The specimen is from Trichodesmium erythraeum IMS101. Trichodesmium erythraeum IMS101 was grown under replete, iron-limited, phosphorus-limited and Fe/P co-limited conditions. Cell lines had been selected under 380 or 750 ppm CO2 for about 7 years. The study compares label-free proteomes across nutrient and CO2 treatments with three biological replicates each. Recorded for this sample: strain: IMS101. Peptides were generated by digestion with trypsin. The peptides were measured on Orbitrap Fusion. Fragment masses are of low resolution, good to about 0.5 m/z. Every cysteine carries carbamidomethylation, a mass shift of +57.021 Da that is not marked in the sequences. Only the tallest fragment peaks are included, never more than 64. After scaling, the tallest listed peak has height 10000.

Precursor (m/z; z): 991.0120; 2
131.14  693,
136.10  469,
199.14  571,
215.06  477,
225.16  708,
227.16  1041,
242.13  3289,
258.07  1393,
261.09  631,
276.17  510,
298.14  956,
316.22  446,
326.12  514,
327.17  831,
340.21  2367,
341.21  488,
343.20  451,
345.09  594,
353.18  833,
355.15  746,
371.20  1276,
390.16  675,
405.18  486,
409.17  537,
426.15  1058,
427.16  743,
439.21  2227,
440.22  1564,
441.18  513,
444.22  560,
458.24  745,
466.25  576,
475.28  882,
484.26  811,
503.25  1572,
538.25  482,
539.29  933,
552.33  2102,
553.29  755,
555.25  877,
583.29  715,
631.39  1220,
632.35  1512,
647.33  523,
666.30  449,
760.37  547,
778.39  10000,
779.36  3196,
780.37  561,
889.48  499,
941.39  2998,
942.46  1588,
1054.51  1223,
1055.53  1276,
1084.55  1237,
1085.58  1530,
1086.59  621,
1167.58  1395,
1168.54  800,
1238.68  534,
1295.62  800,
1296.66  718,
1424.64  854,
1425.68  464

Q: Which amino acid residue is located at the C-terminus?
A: That is lysine (K).

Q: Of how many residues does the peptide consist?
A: 17 residues in total.

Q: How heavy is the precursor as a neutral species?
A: The expression (m/z − 1.00728) × 2 evaluates to 1980.009 Da.

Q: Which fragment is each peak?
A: 136.10 = immonium Y | 225.16 = b2-NH3 | 242.13 = b2 | 258.07 = y2-H2O | 276.17 = y2 | 343.20 = a3 | 353.18 = b3-H2O | 371.20 = b3 | 439.21 = y3 | 458.24 = b4 | 539.29 = b5-H2O | 552.33 = y4 | 553.29 = y4 M+1 | 760.37 = y6-H2O | 778.39 = y6 | 779.36 = y6 M+1 | 941.39 = y7 | 942.46 = y7 M+1 | 1054.51 = y8 | 1167.58 = y9 | 1168.54 = y9 M+1 | 1238.68 = y10 | 1295.62 = y11 | 1296.66 = y11 M+1 | 1424.64 = y12 | 1425.68 = y12 M+1

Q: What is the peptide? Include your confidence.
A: {"LQESVEGALLYPELYEK": "secure"}

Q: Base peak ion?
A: That's y6 at m/z 778.39, in other words the last 6 residues (PELYEK), charge 1+.